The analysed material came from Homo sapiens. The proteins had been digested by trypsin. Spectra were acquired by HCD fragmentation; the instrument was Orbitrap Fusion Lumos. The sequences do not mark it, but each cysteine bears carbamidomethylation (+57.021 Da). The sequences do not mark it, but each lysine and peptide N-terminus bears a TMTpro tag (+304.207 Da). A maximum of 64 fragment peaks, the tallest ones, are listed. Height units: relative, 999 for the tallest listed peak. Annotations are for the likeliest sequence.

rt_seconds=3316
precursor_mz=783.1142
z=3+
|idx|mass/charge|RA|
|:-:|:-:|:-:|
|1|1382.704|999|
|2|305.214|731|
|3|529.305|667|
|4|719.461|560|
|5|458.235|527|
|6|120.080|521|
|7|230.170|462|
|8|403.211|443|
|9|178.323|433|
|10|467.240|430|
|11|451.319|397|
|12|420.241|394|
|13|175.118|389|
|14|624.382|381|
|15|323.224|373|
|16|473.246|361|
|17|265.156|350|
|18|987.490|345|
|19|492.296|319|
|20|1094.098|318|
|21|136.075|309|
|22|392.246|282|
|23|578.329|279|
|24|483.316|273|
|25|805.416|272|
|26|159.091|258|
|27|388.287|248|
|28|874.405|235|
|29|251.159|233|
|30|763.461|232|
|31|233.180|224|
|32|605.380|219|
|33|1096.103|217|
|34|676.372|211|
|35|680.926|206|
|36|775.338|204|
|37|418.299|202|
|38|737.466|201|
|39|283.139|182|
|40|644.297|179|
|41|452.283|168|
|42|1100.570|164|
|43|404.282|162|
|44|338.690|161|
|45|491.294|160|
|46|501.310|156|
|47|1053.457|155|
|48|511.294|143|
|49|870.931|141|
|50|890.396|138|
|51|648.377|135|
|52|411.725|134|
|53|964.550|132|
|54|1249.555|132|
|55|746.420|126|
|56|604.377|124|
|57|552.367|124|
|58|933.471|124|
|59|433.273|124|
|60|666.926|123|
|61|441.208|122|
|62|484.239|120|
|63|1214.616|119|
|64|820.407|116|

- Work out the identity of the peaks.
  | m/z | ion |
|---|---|
| 175.118 | y1 |
| 283.139 | int PAN |
| 305.214 | tag ion |
| 392.246 | a1 |
| 420.241 | b1 |
| 441.208 | y4-NH3 |
| 458.235 | y4 |
| 483.316 | b3(2+) |
| 624.382 | b6(2+) |
| 644.297 | y6 |
| 680.926 | b7(2+) |
| 737.466 | b8(2+) |
| 775.338 | y7 |
| 874.405 | y8 |
| 964.550 | y15(2+) |
| 987.490 | y9 |
| 1100.570 | y10 |
| 1214.616 | y11 |
| 1382.704 | y13 |

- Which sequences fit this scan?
  DLKPANILVMGEGPER (99%)

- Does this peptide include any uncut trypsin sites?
  No.

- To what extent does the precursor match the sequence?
  The calculated m/z is 783.1148, so the error is -0.8 ppm.

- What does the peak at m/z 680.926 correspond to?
  It is b7(2+) at m/z 680.926: the first 7 residues (DLKPANI), charge 2+.